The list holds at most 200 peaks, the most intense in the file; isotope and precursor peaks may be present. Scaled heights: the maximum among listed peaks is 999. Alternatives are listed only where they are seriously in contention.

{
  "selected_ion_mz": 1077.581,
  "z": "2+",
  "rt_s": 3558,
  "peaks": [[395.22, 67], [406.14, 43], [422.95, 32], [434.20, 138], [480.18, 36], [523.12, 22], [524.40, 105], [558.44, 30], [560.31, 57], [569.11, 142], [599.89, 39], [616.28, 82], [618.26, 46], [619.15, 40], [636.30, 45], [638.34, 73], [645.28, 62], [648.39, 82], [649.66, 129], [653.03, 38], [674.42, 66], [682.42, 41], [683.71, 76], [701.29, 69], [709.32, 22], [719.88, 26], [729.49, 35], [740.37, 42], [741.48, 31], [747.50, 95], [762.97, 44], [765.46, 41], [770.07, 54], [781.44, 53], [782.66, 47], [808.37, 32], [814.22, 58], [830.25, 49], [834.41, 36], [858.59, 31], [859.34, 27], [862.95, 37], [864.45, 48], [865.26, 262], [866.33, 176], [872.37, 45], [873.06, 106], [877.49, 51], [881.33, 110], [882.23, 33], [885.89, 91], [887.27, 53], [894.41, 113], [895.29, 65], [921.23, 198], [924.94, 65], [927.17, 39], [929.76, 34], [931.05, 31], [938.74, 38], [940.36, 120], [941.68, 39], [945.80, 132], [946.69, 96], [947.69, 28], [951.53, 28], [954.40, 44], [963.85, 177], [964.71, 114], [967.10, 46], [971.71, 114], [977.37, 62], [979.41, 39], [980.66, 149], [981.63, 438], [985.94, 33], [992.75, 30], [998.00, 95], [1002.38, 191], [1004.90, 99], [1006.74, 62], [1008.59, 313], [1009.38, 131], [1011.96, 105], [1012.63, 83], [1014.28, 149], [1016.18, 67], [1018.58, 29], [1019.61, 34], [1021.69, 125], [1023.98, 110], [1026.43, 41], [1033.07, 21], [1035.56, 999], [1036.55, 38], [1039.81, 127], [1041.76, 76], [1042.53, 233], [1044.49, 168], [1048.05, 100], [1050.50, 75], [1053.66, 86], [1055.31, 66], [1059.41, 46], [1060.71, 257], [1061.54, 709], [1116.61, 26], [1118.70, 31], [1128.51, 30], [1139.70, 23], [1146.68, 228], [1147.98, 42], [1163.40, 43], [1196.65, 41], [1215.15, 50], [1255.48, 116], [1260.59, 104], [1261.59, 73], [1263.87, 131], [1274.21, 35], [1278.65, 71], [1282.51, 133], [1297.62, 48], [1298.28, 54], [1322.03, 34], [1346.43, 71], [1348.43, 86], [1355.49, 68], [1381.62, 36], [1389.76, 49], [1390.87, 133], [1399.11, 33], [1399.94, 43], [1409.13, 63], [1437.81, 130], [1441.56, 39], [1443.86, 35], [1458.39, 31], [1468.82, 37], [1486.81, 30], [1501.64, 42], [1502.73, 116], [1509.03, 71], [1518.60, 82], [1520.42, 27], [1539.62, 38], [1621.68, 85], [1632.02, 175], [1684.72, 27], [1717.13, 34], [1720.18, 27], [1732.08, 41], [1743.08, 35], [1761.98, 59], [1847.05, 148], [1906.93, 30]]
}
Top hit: GHLSEEQLNPANVEKLFTK (99%)
Modifications: none; Formula: C95H152N26O31; Calculated mass: 2153.1117 Da; Bond coverage: 9 of 18; Precursor neutral mass: 2153.147 Da
Peaks accounted for: 1008.59 = b(9), 1146.68 = y(10), 1847.05 = y(16), 971.71 = y(17)-H2O^2+, 894.41 = b(8), 524.40 = b(5), 1260.59 = y(11), 747.50 = y(6)-H2O, 1518.60 = b(14), 1261.59 = y(11) isotope, 895.29 = b(8) isotope, 781.44 = b(7), 877.49 = b(8)-NH3, 1389.76 = b(13), 864.45 = y(7), 765.46 = y(6), 1906.93 = b(17)

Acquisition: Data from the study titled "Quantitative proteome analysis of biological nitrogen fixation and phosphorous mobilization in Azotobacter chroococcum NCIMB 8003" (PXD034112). Sample details: organism: Azotobacter chroococcum; strain: NCIMB 8003; material: cells. Protease for the digest: trypsin. Spectra were recorded on Orbitrap Fusion using CID fragmentation. The fragment scans are low resolution (about ±0.5 m/z).